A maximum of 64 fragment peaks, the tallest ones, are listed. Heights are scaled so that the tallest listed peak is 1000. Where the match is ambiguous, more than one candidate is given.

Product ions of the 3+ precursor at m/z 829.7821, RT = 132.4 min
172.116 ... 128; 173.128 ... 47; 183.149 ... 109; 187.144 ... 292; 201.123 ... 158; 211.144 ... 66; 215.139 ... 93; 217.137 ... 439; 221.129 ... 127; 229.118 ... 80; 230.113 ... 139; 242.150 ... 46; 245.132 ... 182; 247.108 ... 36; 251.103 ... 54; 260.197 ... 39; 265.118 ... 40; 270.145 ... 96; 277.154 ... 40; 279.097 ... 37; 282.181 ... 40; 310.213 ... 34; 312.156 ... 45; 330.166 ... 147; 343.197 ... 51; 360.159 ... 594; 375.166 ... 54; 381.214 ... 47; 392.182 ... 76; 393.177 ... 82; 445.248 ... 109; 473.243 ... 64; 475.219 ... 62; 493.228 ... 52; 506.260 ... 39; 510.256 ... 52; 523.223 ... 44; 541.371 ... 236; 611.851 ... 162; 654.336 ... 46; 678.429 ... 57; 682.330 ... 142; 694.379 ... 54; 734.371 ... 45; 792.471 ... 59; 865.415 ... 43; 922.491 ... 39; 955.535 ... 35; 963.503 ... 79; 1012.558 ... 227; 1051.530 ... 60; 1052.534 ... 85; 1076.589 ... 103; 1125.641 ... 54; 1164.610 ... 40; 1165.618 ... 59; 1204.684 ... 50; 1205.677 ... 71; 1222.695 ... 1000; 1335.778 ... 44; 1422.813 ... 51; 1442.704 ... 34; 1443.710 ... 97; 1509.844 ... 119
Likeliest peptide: MLDIYTQISSIPIGYNHPALLK
Confidence in the match: 99%
Backbone bonds with an ion: 16 of 21
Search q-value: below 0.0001
Protein: 4-aminobutyrate aminotransferase, mitochondrial (abat, A0A8C4DWV3)
Organism: Dicentrarchus labrax
Peak identities: 173.128 internal IS-28, 183.149 internal IP-28, 187.144 y3^2, 201.123 internal IS, 211.144 internal IP, 217.137 a2, 229.118 internal LD, 230.113 internal TQ, 242.150 internal QI, 245.132 b2, 247.108 internal YT-18, 260.197 y2, 265.118 internal YT, 277.154 internal IY, 282.181 internal PAL, 343.197 internal TQI, 360.159 b3, 375.166 internal YTQ-18, 392.182 internal DIY, 393.177 internal YTQ, 445.248 a4, 473.243 b4, 493.228 internal DIYT, 506.260 internal IYTQ, 541.371 y5, 611.851 y11^2, 678.429 y6, 682.330 internal PIGYNH, 792.471 y7, 865.415 b7, 955.535 y8, 1012.558 y9, 1125.641 y10, 1205.677 y11-17, 1222.695 y11, 1335.778 y12, 1422.813 y13, 1509.844 y14

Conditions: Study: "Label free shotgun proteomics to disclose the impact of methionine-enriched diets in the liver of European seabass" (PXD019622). This sample is of Dicentrarchus labrax origin. Sample conditions: material: liver; time: 85 days of feeding. Digestion was done with trypsin. The spectra were recorded on Q Exactive.